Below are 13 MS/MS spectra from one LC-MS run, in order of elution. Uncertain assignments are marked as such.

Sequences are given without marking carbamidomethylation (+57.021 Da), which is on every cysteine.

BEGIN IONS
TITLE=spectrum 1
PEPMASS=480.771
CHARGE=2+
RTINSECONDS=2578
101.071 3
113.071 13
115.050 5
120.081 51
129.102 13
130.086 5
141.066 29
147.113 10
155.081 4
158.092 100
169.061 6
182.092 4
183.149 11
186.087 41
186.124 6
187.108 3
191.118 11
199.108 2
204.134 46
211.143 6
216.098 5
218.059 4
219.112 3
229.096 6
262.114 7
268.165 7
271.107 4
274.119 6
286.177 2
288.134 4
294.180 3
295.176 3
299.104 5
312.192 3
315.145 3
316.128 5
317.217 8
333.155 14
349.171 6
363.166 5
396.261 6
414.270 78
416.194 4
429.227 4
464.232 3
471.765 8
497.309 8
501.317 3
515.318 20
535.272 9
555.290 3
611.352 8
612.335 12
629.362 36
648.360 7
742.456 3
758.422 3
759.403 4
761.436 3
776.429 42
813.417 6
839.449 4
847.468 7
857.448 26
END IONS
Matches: {"QALLSVSDK": 0.90}
Mods: none | Formula: C41H73N11O15 | Calculated mass: 959.5288 Da | Measured neutral mass: 959.527 Da | Order not fixed by the main ion series: Q1-A2, S5-V6, S7-D8
Peak annotations: 101.071 -> a1, 129.102 -> y1-H2O, 130.086 -> y1-NH3, 147.113 -> y1, 182.092 -> b2-H2O, 295.176 -> b3-H2O, 349.171 -> y3, 471.765 -> precursor-H2O++, 535.272 -> y5, 648.360 -> y6, 761.436 -> y7
Likely co-fragmented peptide: NAFNTPIGK (2+, m/z 481.26): 186.087 -> b2, 204.134 -> y2, 317.217 -> y3, 333.155 -> b3, 414.270 -> y4, 515.318 -> y5, 629.362 -> y6, 776.429 -> y7, 847.468 -> y8

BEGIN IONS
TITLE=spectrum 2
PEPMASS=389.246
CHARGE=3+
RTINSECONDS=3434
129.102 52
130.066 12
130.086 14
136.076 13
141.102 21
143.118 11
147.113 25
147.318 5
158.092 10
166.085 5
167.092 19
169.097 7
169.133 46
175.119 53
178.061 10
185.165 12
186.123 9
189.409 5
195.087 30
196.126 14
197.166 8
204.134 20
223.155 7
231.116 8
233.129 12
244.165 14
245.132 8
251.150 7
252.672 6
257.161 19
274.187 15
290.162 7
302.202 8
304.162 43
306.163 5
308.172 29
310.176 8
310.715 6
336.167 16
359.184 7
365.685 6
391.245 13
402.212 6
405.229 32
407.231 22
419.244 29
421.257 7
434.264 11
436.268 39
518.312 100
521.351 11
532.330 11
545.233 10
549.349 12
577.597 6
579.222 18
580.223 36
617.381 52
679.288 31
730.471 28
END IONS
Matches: {"KLGHLVLMVR": 0.99}
Mods: none | Formula: C53H96N16O11S | Calculated mass: 1164.7165 Da | Measured neutral mass: 1164.716 Da | Order not fixed by the main ion series: K1-G3
Peak annotations: 141.102 -> b3-H2O++, 158.092 -> y1-NH3, 175.119 -> y1, 257.161 -> y2-NH3, 274.187 -> y2, 308.172 -> internal-LGH, 405.229 -> y3, 419.244 -> b4-NH3, 421.257 -> internal-LGHL, 434.264 -> y7++, 436.268 -> b4, 518.312 -> y4, 532.330 -> b5-NH3, 549.349 -> b5, 617.381 -> y5, 730.471 -> y6

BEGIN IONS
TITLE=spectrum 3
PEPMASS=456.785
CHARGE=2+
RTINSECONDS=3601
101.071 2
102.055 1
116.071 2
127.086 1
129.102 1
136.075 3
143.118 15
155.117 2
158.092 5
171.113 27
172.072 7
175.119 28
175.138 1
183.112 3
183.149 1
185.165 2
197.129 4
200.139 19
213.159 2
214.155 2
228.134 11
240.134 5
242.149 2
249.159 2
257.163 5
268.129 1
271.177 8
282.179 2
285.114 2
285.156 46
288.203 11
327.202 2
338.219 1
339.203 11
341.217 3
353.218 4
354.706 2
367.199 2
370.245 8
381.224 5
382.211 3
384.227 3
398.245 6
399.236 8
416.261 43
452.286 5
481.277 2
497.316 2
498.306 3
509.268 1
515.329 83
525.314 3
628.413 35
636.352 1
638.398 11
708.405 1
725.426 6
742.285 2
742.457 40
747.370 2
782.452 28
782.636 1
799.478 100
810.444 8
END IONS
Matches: {"LGNLVQIR": 0.99}
Mods: none | Formula: C40H73N13O11 | Calculated mass: 911.5553 Da | Measured neutral mass: 911.555 Da | Order not fixed by the main ion series: none
Peak annotations: 101.071 -> Q immonium, 143.118 -> a2, 158.092 -> y1-NH3, 171.113 -> b2, 172.072 -> internal-GN, 175.119 -> y1, 185.165 -> internal-LV-CO, 200.139 -> internal-NL-CO, 213.159 -> internal-LV, 214.155 -> internal-QI-CO, 228.134 -> internal-NL, 242.149 -> internal-QI, 257.163 -> a3, 268.129 -> b3-NH3, 271.177 -> y2-NH3, 285.156 -> b3, 288.203 -> y2, 327.202 -> internal-NLV, 341.217 -> internal-LVQ, 384.227 -> internal-GNLV, 399.236 -> y3-NH3, 416.261 -> y3, 497.316 -> y4-H2O, 498.306 -> y4-NH3, 515.329 -> y4, 628.413 -> y5, 725.426 -> y6-NH3, 742.457 -> y6, 782.452 -> y7-NH3, 799.478 -> y7

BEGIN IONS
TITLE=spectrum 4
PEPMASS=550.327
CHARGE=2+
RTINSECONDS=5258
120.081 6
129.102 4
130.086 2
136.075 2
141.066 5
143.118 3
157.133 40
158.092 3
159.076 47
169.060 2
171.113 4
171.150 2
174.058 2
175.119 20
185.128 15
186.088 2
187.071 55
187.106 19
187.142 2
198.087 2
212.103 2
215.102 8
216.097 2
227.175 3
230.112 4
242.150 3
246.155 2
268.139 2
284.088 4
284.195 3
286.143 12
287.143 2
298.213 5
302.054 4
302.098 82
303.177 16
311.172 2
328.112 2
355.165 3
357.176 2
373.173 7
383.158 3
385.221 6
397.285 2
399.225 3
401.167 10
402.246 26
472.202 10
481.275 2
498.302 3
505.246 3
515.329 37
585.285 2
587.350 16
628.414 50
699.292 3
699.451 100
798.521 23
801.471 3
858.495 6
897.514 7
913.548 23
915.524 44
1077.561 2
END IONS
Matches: {"ALGGTLGLLER": 0.98}
Mods: none | Formula: C48H86N14O15 | Calculated mass: 1098.6397 Da | Measured neutral mass: 1098.639 Da | Order not fixed by the main ion series: A1-L2, G4-L6, G7-E10
Peak annotations: 157.133 -> a2, 158.092 -> y1-NH3, 175.119 -> y1, 185.128 -> b2, 242.150 -> b3, 587.350 -> y5, 858.495 -> y8, 897.514 -> y9-H2O, 915.524 -> y9

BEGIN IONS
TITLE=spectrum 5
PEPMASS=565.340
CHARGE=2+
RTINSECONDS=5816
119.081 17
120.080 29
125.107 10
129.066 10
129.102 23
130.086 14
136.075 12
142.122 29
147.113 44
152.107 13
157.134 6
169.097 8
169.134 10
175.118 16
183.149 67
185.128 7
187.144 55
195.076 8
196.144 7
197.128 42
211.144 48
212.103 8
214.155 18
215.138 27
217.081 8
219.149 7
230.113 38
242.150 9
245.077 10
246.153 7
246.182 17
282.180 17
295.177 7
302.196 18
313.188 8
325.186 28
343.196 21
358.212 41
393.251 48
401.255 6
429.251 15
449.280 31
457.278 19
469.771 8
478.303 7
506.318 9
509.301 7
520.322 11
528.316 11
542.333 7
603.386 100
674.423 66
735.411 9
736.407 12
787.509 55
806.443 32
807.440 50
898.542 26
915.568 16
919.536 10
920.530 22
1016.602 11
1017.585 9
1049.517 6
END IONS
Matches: {"LPIATNFVVR": 0.99}
Mods: none | Formula: C53H88N14O13 | Calculated mass: 1128.6655 Da | Measured neutral mass: 1128.665 Da | Order not fixed by the main ion series: T5-N6, F7-V9
Peak annotations: 120.080 -> F immonium, 175.118 -> y1, 183.149 -> a2, 211.144 -> b2, 478.303 -> b5-H2O, 520.322 -> y4, 735.411 -> y6, 806.443 -> y7, 919.536 -> y8, 1016.602 -> y9
Likely co-fragmented peptide: LTQLAPIFVK (2+, m/z 565.35): 147.113 -> y1, 215.138 -> b2, 246.182 -> y2, 343.196 -> b3, 393.251 -> y3, 603.386 -> y5, 674.423 -> y6, 787.509 -> y7, 915.568 -> y8

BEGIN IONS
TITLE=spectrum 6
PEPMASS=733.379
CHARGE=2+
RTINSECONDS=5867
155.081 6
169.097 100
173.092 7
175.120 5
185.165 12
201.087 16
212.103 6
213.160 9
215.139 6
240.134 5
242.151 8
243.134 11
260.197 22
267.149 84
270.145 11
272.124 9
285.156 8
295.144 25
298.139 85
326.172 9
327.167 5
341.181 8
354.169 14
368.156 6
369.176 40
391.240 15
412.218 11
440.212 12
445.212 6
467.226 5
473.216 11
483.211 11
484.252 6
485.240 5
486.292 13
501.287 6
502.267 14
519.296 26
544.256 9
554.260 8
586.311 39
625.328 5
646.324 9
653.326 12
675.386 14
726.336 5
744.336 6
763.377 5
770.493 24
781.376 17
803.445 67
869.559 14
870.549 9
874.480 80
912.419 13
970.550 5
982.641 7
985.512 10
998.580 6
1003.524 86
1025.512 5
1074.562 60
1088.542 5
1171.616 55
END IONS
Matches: {"FFPAEAAGGVQMLK": 0.99}
Mods: none | Formula: C68H104N16O18S | Calculated mass: 1464.7435 Da | Measured neutral mass: 1464.743 Da | Order not fixed by the main ion series: A7-G8, G9-V10, L13-K14
Peak annotations: 169.097 -> internal-PA, 173.092 -> internal-AE-CO, 201.087 -> internal-AE, 260.197 -> y2, 267.149 -> a2, 272.124 -> internal-AEA, 285.156 -> internal-GVQ, 295.144 -> b2, 298.139 -> internal-PAE, 369.176 -> internal-PAEA, 391.240 -> y3, 440.212 -> internal-PAEAA, 445.212 -> internal-FPAE, 501.287 -> y4-H2O, 502.267 -> y10++, 519.296 -> y4, 586.311 -> y12++, 675.386 -> y6, 803.445 -> y8, 874.480 -> y9, 985.512 -> y10-H2O, 1003.524 -> y10, 1074.562 -> y11, 1171.616 -> y12

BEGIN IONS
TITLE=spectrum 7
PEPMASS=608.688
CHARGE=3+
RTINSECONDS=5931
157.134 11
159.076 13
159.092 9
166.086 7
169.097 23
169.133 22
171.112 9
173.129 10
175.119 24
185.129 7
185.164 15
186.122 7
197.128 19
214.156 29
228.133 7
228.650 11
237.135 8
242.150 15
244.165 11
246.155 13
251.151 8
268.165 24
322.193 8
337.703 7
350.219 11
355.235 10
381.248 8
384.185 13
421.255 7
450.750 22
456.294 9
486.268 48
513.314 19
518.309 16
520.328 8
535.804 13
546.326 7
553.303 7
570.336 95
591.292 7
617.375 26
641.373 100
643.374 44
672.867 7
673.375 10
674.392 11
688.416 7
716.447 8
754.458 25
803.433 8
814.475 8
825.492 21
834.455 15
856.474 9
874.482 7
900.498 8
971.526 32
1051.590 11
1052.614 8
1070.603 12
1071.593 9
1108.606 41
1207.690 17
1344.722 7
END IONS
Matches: {"VPAVIHVGPEALAGGPLAR": 0.99}
Mods: none | Formula: C83H138N24O22 | Calculated mass: 1823.0418 Da | Measured neutral mass: 1823.042 Da | Order not fixed by the main ion series: V1-P2, V4-I5, P9-E10, P16-L17
Peak annotations: 157.134 -> internal-AL-CO, 169.097 -> internal-PA, 169.133 -> a2, 171.112 -> internal-AV, 175.119 -> y1, 185.129 -> internal-AL, 197.128 -> b2, 228.650 -> y4++, 237.135 -> internal-HV, 242.150 -> internal-LAG, 246.155 -> y2, 251.151 -> internal-IH, 268.165 -> b3, 350.219 -> internal-VIH, 381.248 -> internal-PAVI, 421.255 -> internal-AVIH, 456.294 -> y4, 513.314 -> y5, 518.309 -> internal-PAVIH, 535.804 -> b11++, 553.303 -> y6-NH3, 570.336 -> y6, 617.375 -> b6, 641.373 -> y7, 672.867 -> y14++, 673.375 -> y14++ M+1, 716.447 -> b7, 754.458 -> y8, 814.475 -> y17++, 825.492 -> y9, 1051.590 -> y11, 1070.603 -> b11, 1108.606 -> y12, 1207.690 -> y13, 1344.722 -> y14

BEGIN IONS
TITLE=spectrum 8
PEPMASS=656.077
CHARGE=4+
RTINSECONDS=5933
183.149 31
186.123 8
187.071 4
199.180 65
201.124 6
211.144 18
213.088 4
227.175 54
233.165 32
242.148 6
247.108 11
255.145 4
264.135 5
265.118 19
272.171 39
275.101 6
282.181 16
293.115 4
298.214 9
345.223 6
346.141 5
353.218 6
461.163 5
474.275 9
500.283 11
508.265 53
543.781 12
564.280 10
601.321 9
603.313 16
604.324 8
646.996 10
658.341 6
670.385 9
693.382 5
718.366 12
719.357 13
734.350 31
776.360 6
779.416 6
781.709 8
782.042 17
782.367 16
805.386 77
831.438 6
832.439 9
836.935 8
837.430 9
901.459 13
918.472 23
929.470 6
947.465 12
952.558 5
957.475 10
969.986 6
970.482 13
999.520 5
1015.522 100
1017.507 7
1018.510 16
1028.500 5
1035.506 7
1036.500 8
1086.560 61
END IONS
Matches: {"FIQYMHEDATALGVIRPDYEPR": 0.90}
Mods: none | Formula: C118H177N31O35S | Calculated mass: 2620.2744 Da | Measured neutral mass: 2620.279 Da | Order not fixed by the main ion series: F1-Y4, A9-T10, A11-L12, G13-R16, P17-D18, Y19-E20, P21-R22
Peak annotations: 233.165 -> a2, 255.145 -> y2-NH3, 272.171 -> y2, 564.280 -> y4, 601.321 -> y10++, 646.996 -> y17+++, 693.382 -> y12++, 776.360 -> y6, 779.416 -> y14++, 836.935 -> y15++, 837.430 -> y15++ M+1, 901.459 -> y16++, 969.986 -> y17++, 970.482 -> y17++ M+1, 1035.506 -> y18++
Likely co-fragmented peptide: LIAPIAMEEGLR (2+, m/z 656.87): 227.175 -> b2, 298.214 -> b3, 345.223 -> y3, 603.313 -> y5, 734.350 -> y6, 805.386 -> y7, 918.472 -> y8, 1015.522 -> y9, 1086.560 -> y10

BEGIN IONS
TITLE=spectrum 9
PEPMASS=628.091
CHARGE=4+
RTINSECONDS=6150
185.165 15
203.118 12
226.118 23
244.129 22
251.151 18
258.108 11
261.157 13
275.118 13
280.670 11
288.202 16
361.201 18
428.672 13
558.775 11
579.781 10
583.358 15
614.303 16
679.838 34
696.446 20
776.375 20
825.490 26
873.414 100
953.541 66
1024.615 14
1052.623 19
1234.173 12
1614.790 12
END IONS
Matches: {"IRAELLEAGVVLEDKPGGATEWR": 0.90}
Mods: none | Formula: C111H181N31O35 | Calculated mass: 2508.3336 Da | Measured neutral mass: 2508.335 Da | Order not fixed by the main ion series: I1-L5, A8-G9, L12-E13, D14-K15, G17-E21, W22-R23
Peak annotations: 244.129 -> internal-DK, 258.108 -> internal-EAG, 361.201 -> y2, 558.775 -> y10++, 583.358 -> b5, 614.303 -> y11-H2O++, 679.838 -> y12++, 696.446 -> b6, 776.375 -> y7, 825.490 -> b7, 873.414 -> y8, 953.541 -> b9, 1024.615 -> a10, 1052.623 -> b10

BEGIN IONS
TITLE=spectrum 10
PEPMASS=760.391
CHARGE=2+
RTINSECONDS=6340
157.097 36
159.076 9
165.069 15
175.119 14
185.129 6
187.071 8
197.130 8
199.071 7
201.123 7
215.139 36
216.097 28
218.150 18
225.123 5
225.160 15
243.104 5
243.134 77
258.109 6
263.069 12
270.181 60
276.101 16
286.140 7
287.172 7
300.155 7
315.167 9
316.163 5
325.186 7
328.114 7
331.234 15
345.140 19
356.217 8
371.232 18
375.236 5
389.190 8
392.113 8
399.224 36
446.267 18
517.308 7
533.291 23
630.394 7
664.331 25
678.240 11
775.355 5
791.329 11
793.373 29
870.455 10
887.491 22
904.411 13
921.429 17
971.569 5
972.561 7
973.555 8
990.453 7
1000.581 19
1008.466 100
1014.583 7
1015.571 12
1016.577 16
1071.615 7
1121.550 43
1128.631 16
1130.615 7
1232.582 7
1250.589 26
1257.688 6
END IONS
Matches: {"GVLEISQEMSDLAK": 0.99}
Mods: none | Formula: C64H110N16O24S | Calculated mass: 1518.7600 Da | Measured neutral mass: 1518.767 Da | Order not fixed by the main ion series: G1-V2, S10-D11, A13-K14
Peak annotations: 157.097 -> b2, 185.129 -> internal-LA, 201.123 -> y2-NH3, 215.139 -> internal-LE-CO, 216.097 -> internal-SQ, 218.150 -> y2, 225.123 -> internal-LE-H2O, 243.134 -> internal-LE, 258.109 -> internal-QE, 270.181 -> b3, 300.155 -> internal-DLA, 331.234 -> y3, 345.140 -> internal-SQE, 356.217 -> internal-LEI, 399.224 -> b4, 533.291 -> y5, 664.331 -> y6, 775.355 -> y7-H2O, 793.373 -> y7, 904.411 -> y8-NH3, 921.429 -> y8, 990.453 -> y9-H2O, 1008.466 -> y9, 1121.550 -> y10, 1232.582 -> y11-H2O, 1250.589 -> y11

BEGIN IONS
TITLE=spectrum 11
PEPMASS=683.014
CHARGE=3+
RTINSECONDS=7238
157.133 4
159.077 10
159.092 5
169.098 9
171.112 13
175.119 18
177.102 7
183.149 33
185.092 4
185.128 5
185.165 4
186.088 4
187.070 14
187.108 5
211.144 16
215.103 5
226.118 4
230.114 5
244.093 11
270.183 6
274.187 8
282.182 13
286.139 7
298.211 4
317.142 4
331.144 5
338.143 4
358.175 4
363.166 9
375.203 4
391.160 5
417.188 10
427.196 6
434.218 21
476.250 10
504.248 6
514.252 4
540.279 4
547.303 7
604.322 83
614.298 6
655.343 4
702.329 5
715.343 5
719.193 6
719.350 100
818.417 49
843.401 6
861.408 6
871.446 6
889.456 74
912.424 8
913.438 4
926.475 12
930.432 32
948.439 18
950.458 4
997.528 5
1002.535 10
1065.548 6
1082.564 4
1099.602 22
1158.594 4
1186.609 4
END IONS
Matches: {"GEGFLGATGASPIAVDGLCVR": 0.99}
Mods: only the fixed ones | Formula: C88H143N25O29S | Calculated mass: 2046.0204 Da | Measured neutral mass: 2046.020 Da | Order not fixed by the main ion series: G1-E2, G6-A10
Peak annotations: 157.133 -> internal-IA-CO, 159.077 -> a2, 171.112 -> internal-LG, 175.119 -> y1, 183.149 -> internal-PI-CO, 185.092 -> internal-SP, 185.128 -> internal-IA, 187.070 -> b2, 187.108 -> internal-VD-CO, 211.144 -> internal-PI, 215.103 -> internal-VD, 230.114 -> internal-GAT, 244.093 -> b3, 274.187 -> y2, 282.182 -> internal-PIA, 286.139 -> internal-AVD, 331.144 -> internal-GLC, 363.166 -> a4, 375.203 -> internal-GFLG, 391.160 -> b4, 417.188 -> y3-NH3, 434.218 -> y3, 476.250 -> a5, 504.248 -> b5, 547.303 -> y4, 604.322 -> y5, 614.298 -> b7-H2O, 702.329 -> y6-NH3, 715.343 -> b8-H2O, 719.350 -> y6, 818.417 -> y7, 843.401 -> b10-H2O, 861.408 -> b10, 871.446 -> y8-H2O, 889.456 -> y8, 930.432 -> b11-H2O, 948.439 -> b11, 1002.535 -> y9, 1082.564 -> y10-NH3, 1099.602 -> y10, 1158.594 -> b13, 1186.609 -> y11

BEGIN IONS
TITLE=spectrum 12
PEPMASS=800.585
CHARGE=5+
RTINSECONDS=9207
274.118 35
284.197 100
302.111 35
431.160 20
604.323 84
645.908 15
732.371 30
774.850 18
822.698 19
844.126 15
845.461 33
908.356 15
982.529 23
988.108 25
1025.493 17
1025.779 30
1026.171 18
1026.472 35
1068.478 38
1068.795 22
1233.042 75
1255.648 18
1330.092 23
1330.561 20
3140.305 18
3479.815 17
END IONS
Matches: {"VLAVLDWELSTLGHPMADFGYHCMSWHIQPGQFR": 0.60}
Measured neutral mass: 3997.889 Da
Peak annotations: 274.118 -> internal-SW, 284.197 -> b3, 431.160 -> internal-DWE, 604.323 -> y5, 732.371 -> y6, 845.461 -> y7, 982.529 -> y8, 1233.042 -> y20++, 1255.648 -> y10, 1330.092 -> y22++

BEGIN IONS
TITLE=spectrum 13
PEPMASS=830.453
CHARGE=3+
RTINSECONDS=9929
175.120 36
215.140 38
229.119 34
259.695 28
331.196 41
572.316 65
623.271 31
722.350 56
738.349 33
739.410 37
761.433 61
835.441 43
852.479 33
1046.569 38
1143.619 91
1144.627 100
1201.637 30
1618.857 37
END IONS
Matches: {"EQHDLVILDLGLPGIDGMTLLAR": 0.90}
Mods: none | Formula: C110H185N29O34S | Calculated mass: 2488.3359 Da | Measured neutral mass: 2488.337 Da | Order not fixed by the main ion series: E1-L5, L8-L12, G14-D16, G17-A22
Peak annotations: 175.120 -> y1, 215.140 -> internal-TL, 229.119 -> internal-DL, 572.316 -> y11++, 623.271 -> b5, 722.350 -> b6, 761.433 -> y7, 835.441 -> b7, 1046.569 -> y10, 1143.619 -> y11, 1144.627 -> y11 M+1

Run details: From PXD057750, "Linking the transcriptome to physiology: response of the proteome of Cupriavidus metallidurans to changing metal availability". The biological source of the sample is Cupriavidus metallidurans CH34. Sample details: medium: Tris-buffered mineral salt medium with sodium gluconate. Peptides were produced with trypsin as the protease. Instrument and fragmentation method: Orbitrap Exploris 480, HCD.